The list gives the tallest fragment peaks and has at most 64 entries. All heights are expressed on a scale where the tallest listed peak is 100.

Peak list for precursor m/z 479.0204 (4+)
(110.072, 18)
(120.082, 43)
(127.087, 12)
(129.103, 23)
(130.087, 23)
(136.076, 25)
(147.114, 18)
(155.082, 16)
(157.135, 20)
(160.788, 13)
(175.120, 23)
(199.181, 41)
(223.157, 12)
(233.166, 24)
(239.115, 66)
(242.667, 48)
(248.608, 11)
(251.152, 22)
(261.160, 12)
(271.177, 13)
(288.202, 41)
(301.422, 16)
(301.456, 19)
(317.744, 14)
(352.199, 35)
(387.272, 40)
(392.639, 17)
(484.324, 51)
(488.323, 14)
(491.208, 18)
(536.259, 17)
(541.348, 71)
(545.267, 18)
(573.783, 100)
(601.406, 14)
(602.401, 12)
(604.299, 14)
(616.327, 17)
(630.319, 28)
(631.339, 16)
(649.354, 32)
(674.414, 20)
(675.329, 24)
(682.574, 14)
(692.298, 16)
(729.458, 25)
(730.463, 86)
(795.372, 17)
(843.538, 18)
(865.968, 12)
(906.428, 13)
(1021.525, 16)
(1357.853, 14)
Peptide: THIVGSDEHLGILGPVIR, 99%
Molecular formula: C85H141N25O25 | Calculated monoisotopic mass: 1912.0530 Da | Precursor mass error: -0.3 ppm | Share of listed intensity explained: 46% | Bonds covered: 10 of 17 | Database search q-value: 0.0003 | Protein match: ferroxidase (hephl1a, X1WD76) | Measured neutral mass: 1912.052 Da | Order taken from the database: T1-H2, V4-L10
Peak annotations:
- 110.072: imm. H
- 127.087: int GP-CO
- 155.082: int GP
- 175.120: y(1)
- 223.157: int HI-CO
- 239.115: b(2)
- 242.667: y(4)^2
- 251.152: int HI
- 271.177: y(5)^2
- 288.202: y(2)
- 352.199: b(3)
- 387.272: y(3)
- 484.324: y(4)
- 536.259: b(10)-H2O^2
- 541.348: y(5)
- 545.267: b(10)^2
- 573.783: b(11)^2
- 630.319: b(12)^2
Likely interfering peptide: HPMGLIIALDDNK, charge 3, m/z 479.59; its peaks: y(1) 147.114, y(4) 491.208, y(5) 604.299, b(6) 649.354, y(6) 675.329

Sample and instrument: The sample comes from Danio rerio. Sample details: material: gastrointestinal tract. The enzyme used for digestion was trypsin. Which instrument and fragmentation? Q Exactive HF and HCD.